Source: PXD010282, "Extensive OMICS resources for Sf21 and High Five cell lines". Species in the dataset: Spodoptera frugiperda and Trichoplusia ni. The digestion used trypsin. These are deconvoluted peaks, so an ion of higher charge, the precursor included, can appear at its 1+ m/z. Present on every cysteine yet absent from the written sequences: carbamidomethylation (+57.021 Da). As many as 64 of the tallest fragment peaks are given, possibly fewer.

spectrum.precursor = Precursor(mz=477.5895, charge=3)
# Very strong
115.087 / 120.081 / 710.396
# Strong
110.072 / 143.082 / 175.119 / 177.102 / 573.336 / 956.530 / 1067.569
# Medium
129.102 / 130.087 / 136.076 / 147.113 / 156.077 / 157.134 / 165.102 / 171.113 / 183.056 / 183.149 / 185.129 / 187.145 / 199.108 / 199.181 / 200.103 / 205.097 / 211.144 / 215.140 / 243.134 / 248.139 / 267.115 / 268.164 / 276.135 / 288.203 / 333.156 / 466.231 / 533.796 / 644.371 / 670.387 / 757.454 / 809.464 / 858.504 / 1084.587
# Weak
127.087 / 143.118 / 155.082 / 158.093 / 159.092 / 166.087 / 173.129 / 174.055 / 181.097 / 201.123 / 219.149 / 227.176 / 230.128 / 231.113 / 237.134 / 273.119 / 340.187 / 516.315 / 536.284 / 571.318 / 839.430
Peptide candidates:
* AAGFQFVHGLLDR	0.99
Modifications: none
Mass error: +0.0 ppm
Intensity explained: 71%
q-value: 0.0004
Residues the ladder does not order: L10-D12
Peaks accounted for:
110.072,Imm-H
115.087,a_2+
120.081,Imm-F
143.082,b_2+
143.118,internal GL-CO
158.093,y_1-NH3+
171.113,internal GL
175.119,y_1+
177.102,internal GF-CO
199.181,internal LL-CO
200.103,b_3+
205.097,internal GF
227.176,internal LL
237.134,internal VH
248.139,internal FQ-CO
273.119,y_2-NH3+
276.135,internal FQ
333.156,internal GFQ
516.315,y_4+
533.796,y_9-H2O++
573.336,y_5+
710.396,y_6+
809.464,y_7+
956.530,y_8+
1067.569,y_9-NH3+
1084.587,y_9+